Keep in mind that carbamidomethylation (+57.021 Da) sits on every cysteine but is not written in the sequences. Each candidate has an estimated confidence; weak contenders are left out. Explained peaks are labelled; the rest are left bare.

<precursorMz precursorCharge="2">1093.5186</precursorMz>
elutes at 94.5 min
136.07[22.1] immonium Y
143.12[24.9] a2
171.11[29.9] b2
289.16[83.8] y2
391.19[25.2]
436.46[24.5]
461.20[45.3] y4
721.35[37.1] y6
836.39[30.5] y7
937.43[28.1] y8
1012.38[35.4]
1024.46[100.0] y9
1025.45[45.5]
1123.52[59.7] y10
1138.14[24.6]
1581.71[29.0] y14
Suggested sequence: GILGYTEDDVVSTDFIGDNR [tentative, 45%]; else GILGYTEDDVVSTDFLGDNR [tentative, 45%]
Mass alone cannot separate the I and L versions.
Observed mass: 2185.023 Da

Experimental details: The study identifies Nicotiana benthamiana proteins that bind RNA fragments or signal sequences involved in selective small-RNA accumulation. RNA baits were used to trap interacting proteins, which were then identified by LC-MS/MS. RNA-centric pull-down of plant proteins with RNA fragment baits; proteomic LC-MS/MS on an Orbitrap Exploris 480. Sample details: organism: Nicotiana benthamiana. The digest was prepared with trypsin. Instrument = Orbitrap Exploris 480; fragmentation = HCD.